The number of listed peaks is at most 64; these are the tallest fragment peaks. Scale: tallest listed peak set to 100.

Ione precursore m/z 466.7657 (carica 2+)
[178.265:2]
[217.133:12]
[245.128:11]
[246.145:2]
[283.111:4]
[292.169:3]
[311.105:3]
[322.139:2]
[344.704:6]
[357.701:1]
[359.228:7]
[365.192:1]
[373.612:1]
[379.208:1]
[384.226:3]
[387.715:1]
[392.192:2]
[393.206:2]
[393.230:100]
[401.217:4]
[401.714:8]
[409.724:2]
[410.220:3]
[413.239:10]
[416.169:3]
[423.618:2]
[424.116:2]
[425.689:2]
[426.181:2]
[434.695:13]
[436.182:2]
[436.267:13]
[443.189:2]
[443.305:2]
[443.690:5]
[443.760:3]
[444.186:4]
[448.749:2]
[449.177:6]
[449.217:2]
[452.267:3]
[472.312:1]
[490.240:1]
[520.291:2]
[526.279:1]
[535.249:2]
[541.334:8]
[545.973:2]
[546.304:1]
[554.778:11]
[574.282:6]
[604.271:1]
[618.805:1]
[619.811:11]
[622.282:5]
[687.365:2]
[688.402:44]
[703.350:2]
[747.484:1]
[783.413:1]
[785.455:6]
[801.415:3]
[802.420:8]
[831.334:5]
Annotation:
| m/z | ion |
|---|---|
| 413.239 | y4 |
| 541.334 | y5 |
| 688.402 | y6 |
| 344.704 | y6^2 |
| 785.455 | y7 |
| 393.230 | y7^2 |
| 245.128 | b2 |
| 392.192 | b3 |
| 520.291 | b4 |
| 357.701 | b6^2 |
| 401.217 | b7^2 |
| 384.226 | y7-H2O^2 |
| 783.413 | b7-H2O |
| 217.133 | a2 |
Proposed sequence: FPFKPPSI
Assignment confidence: high, 99%
PTMs: none
Calculated mass: 931.5167 Da
Error: +0.1 ppm
Bonds covered: 6 of 7
From protein: Ubiquitin-conjugating enzyme E2 J2 (UBE2J2, Q8N2K1)
Measured neutral mass: 931.517 Da
Order taken from the database: none

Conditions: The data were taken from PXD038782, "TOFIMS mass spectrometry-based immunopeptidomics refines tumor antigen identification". Sample: Homo sapiens. Experimental condition: extract: HLA ligand immunoaffinity purification; method: Orbitrap Fusion Lumos DDA. Keep in mind that nobody digested this sample with a protease before measuring it. How were the ions fragmented? By CID.